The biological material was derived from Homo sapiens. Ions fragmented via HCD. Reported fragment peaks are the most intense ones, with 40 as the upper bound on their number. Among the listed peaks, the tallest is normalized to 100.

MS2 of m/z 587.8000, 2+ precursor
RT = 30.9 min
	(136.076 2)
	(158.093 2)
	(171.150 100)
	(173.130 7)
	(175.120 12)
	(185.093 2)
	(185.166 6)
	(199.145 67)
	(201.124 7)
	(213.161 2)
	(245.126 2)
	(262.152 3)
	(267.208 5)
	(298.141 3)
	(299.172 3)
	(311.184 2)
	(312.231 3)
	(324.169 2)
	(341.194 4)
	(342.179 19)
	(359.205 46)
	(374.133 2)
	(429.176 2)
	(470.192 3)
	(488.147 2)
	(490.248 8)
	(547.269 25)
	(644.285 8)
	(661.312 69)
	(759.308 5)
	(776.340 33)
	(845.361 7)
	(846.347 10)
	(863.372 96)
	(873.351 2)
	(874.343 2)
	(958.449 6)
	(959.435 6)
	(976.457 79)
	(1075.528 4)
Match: VVISDNGMPSR
Match confidence: 0.99
PTMs: none
Monoisotopic mass: 1173.5812 Da
Explained intensity: 96%
Species: Homo sapiens
Residues whose order the peaks leave open: none
What each peak is: 158.093 y1-NH3 | 171.150 a2 | 173.130 int IS-CO | 175.120 y1 | 185.093 int PS | 185.166 int VI-CO | 199.145 b2 | 201.124 int IS | 213.161 int VI | 245.126 y2-NH3 | 262.152 y2 | 312.231 b3 | 341.194 y3-H2O | 342.179 y3-NH3 | 359.205 y3 | 374.133 int SDNG | 490.248 y4 | 547.269 y5 | 644.285 y6-NH3 | 661.312 y6 | 759.308 y7-NH3 | 776.340 y7 | 845.361 y8-H2O | 846.347 y8-NH3 | 863.372 y8 | 958.449 y9-H2O | 959.435 y9-NH3 | 976.457 y9 | 1075.528 y10